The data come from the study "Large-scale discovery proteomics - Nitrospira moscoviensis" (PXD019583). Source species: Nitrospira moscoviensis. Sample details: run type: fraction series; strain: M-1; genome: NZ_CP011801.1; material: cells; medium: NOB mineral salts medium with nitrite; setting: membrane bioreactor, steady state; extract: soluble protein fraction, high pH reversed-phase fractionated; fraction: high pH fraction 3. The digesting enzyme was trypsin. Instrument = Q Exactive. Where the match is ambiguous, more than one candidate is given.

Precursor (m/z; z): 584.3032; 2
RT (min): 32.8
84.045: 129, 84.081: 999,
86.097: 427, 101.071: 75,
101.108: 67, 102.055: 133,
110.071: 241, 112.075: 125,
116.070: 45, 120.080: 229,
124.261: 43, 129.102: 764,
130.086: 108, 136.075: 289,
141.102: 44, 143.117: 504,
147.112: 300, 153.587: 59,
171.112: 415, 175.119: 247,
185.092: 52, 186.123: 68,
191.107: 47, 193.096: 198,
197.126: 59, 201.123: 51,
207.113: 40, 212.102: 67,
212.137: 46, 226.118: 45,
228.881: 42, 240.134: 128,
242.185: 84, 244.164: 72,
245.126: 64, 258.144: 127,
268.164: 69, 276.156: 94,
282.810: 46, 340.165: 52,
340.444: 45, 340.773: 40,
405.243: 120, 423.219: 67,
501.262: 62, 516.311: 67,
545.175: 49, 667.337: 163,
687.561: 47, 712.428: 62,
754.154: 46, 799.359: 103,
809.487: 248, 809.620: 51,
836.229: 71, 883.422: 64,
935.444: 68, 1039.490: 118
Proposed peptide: KGVSEPFFEK - 99%
Mods: none
Theoretical neutral mass: 1166.5972 Da
Share of listed intensity explained: 44%
Backbone bonds with an ion: 7 of 9
Protein's organism: Nitrospira moscoviensis
Observed mass: 1166.592 Da
Order not fixed by the main ion series: S4-E5, P6-F7
Peak labels: {"immonium E-H2O": 84.045, "immonium K-NH3": 84.081, "a(1)": 101.108, "immonium E": 102.055, "immonium F": 120.080, "y(1)-H2O": 129.102, "y(1)-NH3": 130.086, "y(1)": 147.112, "b(2)": 186.123, "y(2)-H2O": 258.144, "b(3)-NH3": 268.164, "y(2)": 276.156, "y(3)": 423.219, "b(5)": 501.262, "y(5)": 667.337, "y(7)": 883.422, "y(9)": 1039.490}